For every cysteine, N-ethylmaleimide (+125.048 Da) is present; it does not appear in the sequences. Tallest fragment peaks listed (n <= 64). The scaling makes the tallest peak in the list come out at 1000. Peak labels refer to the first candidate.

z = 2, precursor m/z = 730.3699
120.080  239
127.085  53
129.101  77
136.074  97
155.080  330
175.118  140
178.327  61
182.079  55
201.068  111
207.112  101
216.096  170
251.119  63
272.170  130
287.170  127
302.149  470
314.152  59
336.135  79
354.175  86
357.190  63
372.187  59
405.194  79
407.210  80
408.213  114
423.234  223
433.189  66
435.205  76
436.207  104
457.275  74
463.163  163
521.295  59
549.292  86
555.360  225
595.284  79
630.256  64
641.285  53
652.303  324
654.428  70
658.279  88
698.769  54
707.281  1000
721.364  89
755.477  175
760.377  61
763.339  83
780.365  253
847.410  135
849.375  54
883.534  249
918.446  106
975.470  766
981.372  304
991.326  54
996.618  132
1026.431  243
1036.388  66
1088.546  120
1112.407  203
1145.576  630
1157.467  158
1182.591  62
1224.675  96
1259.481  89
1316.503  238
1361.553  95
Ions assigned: y1 (175.118); y2 (272.170); y5 (760.377); y6 (847.410); y7 (918.446); y8 (975.470); y9 (1088.546); y10 (1145.576); b3 (216.096); b5 (372.187); b5-H2O (354.175); precursor-H2O^2 (721.364); int. SCF (463.163); immonium F (120.080)
Best match: SAGVGIGASCFIPR (confidence 0.99)
Elemental formula: C64H102N18O19S
Calculated mass: 1458.7289 Da
Error: -2.5 ppm
Explained intensity: 29%
Cleavages seen: 9 of 13
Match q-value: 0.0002
Order not shown by the fragments: S1-G3, C10-I12

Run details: Species in the dataset: Yarrowia lipolytica and Rhodotorula toruloides. Proteolysis was carried out with trypsin. MS2 fragmentation method: HCD.